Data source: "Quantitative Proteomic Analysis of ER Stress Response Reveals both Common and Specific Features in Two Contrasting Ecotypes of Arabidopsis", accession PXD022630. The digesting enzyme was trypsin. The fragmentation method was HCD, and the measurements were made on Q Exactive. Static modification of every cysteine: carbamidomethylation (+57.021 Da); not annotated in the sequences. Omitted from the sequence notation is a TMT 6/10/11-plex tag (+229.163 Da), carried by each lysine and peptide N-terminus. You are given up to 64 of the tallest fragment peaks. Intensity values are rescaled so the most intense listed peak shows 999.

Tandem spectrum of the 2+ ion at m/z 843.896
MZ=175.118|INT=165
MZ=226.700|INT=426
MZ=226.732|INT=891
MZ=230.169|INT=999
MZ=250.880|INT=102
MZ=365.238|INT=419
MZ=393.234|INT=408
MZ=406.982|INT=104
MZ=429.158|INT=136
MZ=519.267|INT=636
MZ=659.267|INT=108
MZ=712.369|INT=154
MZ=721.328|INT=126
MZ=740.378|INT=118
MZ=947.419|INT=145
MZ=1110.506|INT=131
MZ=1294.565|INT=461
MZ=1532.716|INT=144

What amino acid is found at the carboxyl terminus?
Arginine, i.e. R.

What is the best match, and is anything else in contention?
YPSYPESN(+0.98)GTWR (98%)

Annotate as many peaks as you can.
175.118 y1 | 519.267 y4 | 721.328 y6 | 947.419 y8 | 1294.565 y11 | 393.234 b1 | 740.378 b4 | 365.238 a1 | 429.158 PESN(+0.98) internal | 230.169 tag ion

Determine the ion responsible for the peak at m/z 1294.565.
m/z 1294.565: y11, the last 11 residues (PSYPESNGTWR), charge 1+.